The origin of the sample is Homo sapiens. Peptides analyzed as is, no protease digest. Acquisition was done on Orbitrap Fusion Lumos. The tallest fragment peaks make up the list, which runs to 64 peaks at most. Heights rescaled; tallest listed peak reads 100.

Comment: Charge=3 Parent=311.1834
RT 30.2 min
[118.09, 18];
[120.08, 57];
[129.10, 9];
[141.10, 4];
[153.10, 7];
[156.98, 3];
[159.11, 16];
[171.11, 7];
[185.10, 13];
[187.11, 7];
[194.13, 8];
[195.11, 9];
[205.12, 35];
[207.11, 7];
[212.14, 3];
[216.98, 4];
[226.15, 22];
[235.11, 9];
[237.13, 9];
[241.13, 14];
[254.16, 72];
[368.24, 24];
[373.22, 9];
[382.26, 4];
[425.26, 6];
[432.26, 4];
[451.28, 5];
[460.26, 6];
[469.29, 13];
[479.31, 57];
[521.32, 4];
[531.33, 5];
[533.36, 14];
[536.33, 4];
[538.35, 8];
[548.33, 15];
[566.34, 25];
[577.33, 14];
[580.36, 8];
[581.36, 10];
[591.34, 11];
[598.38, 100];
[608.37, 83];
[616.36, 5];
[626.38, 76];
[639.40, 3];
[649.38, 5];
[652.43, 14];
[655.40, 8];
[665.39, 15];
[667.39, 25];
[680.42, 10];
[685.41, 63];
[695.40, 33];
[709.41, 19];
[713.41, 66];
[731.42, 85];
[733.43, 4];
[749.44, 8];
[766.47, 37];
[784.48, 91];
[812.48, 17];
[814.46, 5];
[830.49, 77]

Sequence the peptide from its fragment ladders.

Charge 3+ and m/z 311.1834 put the neutral mass of the precursor at 930.528 Da.

With water plus a proton (19.018) as the starting point, the y ladder from the C-terminus reads:
y1 118.09: +99.07 = V
y2 205.12: +87.03 = S
y(n) 577.33: +372.21 = residues not identified by this step
y(n) 733.43: +156.10 = R
y(n) 830.49: +97.06 = P
From the end of the y ladder to the whole peptide (MH+): 101.05 = T

The b ions, taken from the N-terminus, build up from a proton (1.007):
b(n) 580.36: +579.35 = residues not identified by this step
b(n) 814.46: +234.10 = tentatively A + Y, or F + S, or H + P, order unknown
(MH+ - H2O) less the final b ion: 99.07 = V

Across the two ladders, b 580.36 to the complement of y 577.33: 225.15 = tentatively K + P, order unknown
Across the two ladders, b 580.36 to the complement of y 205.12: 147.06 = F

Partial sequence: TPR[225.15]FSV.

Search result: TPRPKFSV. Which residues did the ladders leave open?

225.15 Da is PK, whose residues add up to 225.148.
Total: 930.529 Da calculated, 930.528 Da from the precursor.

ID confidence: 0.99
Marked peaks:
y1 118.09
immonium F 120.08
a2 171.11
y2-H2O 187.11
y2 205.12
y5 577.33
b5 580.36
b6-H2O 709.41
y6 733.43
y7-H2O 812.48
b7 814.46
y7 830.49